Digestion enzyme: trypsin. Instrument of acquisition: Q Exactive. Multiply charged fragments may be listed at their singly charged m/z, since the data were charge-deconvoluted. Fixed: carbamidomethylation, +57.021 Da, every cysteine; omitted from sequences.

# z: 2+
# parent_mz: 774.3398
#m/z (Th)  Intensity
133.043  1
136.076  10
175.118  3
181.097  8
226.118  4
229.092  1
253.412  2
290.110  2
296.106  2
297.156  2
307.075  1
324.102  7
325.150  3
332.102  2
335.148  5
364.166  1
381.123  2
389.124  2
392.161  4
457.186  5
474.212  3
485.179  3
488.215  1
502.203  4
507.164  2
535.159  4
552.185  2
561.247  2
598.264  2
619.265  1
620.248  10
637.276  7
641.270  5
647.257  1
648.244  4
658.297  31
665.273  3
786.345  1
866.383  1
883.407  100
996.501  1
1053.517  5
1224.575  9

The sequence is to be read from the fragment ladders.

With a charge of 2+, the precursor at m/z 774.3398 amounts to 1546.665 Da as a neutral molecule.

y ladder, read from the C-terminal end, beginning with water plus a proton (19.018):
y1 175.118: +156.100 = R
y2 335.148: +160.030 = C(+57.02)
y4 561.247: +226.099 = a gap, perhaps E + P
y5 658.297: +97.050 = P
y6 786.345: +128.048 = Q
y7 883.407: +97.062 = P
y8 996.501: +113.094 = L/I
y9 1053.517: +57.016 = G
y11 1224.575: +171.058 = a gap, perhaps G + N
From the last y ion to the whole peptide (MH+): 323.10 = a gap, perhaps C(+57.02) + Y

b ladder, read from the N-terminal end, beginning with a proton (1.007):
b2 324.102: +323.095 = a gap, perhaps C(+57.02) + Y
b3 381.123: +57.021 = G
b5 552.185: +171.062 = a gap, perhaps G + N
b6 665.273: +113.088 = L/I

Between the cleavages of b 381.123 and y 1053.517, by the precursor mass: 114.04 = N

That gives <gap 323.095>GNGLPQP<gap 226.099>CR; these steps do not settle the rest. Read L as L or I.

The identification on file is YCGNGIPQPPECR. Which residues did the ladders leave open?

Gap 323.095 -> YC[Carbamidomethyl] (323.094)
Gap 226.099 -> PE (226.095)
Whole peptide: calculated 1546.666 Da, measured 1546.665.

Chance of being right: 0.99
Fragment assignments: 175.12 = y1; 335.15 = y2; 561.25 = y4; 658.30 = y5; 786.35 = y6; 883.41 = y7; 996.50 = y8; 1053.52 = y9; 1224.58 = y11; 324.10 = b2; 381.12 = b3; 552.19 = b5; 665.27 = b6; 641.27 = y5-NH3; 866.38 = y7-NH3; 535.16 = b5-NH3; 647.26 = b6-H2O; 648.24 = b6-NH3; 296.11 = a2; 637.28 = a6; 226.12 = int PQ; 229.09 = int GNG; 332.10 = int CGN; 389.12 = int CGNG; 133.04 = imm. C(cam); 136.08 = imm. Y